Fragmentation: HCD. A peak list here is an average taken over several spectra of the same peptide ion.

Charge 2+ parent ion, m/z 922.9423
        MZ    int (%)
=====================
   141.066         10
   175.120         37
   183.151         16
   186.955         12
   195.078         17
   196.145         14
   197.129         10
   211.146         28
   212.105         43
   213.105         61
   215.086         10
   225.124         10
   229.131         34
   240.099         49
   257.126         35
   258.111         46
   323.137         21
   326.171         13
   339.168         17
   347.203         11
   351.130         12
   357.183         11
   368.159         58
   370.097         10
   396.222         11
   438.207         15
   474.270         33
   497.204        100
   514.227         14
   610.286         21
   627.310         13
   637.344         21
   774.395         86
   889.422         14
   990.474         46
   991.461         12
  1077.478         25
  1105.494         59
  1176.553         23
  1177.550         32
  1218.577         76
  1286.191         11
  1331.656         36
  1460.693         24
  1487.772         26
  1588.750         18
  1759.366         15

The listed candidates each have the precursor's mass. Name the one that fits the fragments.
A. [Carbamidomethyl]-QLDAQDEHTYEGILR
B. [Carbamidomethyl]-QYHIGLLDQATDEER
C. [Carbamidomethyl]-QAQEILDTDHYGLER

It's C: [Carbamidomethyl]-QAQEILDTDHYGLER. Tally of matched b and y ions: 1 for A, 1 for B and 14 for C.

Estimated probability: 99%
Assigned peaks: y1 (175.120), y4 (474.270), y5 (637.344), y6 (774.395), y7 (889.422), y8 (990.474), y9 (1105.494), y10 (1218.577), y11 (1331.656), y12 (1460.693), y13 (1588.750), b2 (257.126), b4 (514.227), b5 (627.310), b2-NH3 (240.099), b3-NH3 (368.159), b4-NH3 (497.204), b5-NH3 (610.286), a2 (229.131), a3 (357.183), internal QE (258.111), y8 isotope (991.461)